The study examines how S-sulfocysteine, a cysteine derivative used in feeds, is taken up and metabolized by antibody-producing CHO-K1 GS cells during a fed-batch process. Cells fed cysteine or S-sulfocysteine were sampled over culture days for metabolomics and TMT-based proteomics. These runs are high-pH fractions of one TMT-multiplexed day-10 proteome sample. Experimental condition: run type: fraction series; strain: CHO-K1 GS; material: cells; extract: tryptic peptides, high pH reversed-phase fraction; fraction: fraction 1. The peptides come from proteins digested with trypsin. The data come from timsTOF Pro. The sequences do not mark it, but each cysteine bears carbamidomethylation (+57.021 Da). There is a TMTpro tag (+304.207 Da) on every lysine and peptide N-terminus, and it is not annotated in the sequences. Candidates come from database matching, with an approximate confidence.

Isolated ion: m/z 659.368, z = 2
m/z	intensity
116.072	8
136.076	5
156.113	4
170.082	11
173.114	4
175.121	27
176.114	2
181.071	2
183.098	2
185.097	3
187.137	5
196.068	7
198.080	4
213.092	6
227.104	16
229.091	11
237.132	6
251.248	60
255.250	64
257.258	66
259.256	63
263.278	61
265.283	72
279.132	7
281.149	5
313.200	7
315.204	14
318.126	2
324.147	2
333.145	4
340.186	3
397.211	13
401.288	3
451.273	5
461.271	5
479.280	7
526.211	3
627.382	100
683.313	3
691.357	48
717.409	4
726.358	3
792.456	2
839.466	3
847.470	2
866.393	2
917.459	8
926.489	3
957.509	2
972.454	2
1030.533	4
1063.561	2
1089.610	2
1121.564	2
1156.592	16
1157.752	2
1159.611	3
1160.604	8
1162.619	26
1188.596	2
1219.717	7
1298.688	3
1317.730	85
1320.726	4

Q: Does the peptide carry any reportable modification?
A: Modifications to report: none.

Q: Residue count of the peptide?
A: Its length is 9 residues.

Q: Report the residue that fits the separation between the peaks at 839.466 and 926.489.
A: The distance between the peaks is 87.023, which fits the residue mass of serine (S), 87.032.

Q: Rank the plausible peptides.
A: {"SSPDPELLR": "firm"}

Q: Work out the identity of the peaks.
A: {"175.121": "y1", "340.186": "PEL internal", "401.288": "y3", "461.271": "b2-18", "479.280": "b2", "627.382": "y5", "691.357": "b4", "839.466": "y7", "917.459": "b6", "926.489": "y8", "1030.533": "b7", "1317.730": "prec"}